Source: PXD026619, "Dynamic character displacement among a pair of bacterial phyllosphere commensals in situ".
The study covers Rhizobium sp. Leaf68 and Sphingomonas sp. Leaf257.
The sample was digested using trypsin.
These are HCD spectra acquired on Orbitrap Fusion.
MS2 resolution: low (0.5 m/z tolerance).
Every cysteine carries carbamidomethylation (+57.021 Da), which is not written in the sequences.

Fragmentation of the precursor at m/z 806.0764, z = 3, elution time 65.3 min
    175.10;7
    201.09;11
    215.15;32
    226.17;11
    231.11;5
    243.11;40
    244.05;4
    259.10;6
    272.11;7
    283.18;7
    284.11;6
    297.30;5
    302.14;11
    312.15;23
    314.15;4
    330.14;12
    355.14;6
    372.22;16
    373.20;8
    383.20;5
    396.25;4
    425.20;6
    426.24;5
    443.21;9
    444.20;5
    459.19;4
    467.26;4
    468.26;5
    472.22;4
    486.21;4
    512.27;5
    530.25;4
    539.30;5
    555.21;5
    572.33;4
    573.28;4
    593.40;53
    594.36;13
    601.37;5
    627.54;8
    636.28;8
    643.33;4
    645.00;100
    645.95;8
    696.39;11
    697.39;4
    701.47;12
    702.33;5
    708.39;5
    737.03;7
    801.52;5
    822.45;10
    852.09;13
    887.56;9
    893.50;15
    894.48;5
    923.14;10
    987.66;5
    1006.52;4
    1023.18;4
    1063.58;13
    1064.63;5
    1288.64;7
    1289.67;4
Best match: IEEAEAATEALPQGLANDPAIHR [99%]
Mods: none
Elemental formula: C103H166N30O37
Monoisotopic mass: 2415.2030 Da
Cleavages seen: 18 of 22
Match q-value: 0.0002
Protein: Tetratricopeptide repeat protein (HKX05_11315, A0A7Y7QUP0)
Protein positions: 176-198
Precursor neutral mass: 2415.207 Da
Stretches of unproven order: I1-E2, P12-Q13, P19-I21
Marked peaks: 175.10 [y1], 312.15 [y2], 593.40 [y5], 297.30 [y5^2], 708.39 [y6], 822.45 [y7], 893.50 [y8], 1006.52 [y9], 1063.58 [y10], 1288.64 [y12], 645.00 [y12^2], 701.47 [y13^2], 737.03 [y14^2], 801.52 [y15^2], 852.09 [y16^2], 887.56 [y17^2], 923.14 [y18^2], 1023.18 [y20^2], 243.11 [b2], 372.22 [b3], 443.21 [b4], 572.33 [b5], 643.33 [b6], 226.17 [b2-NH3], 696.39 [b7-H2O], 215.15 [a2], 636.28 [y12-NH3^2 or y12-H2O^2], 594.36 [y5 isotope], 697.39 [b7-H2O isotope], 894.48 [y8 isotope], 1064.63 [y10 isotope], 1289.67 [y12 isotope]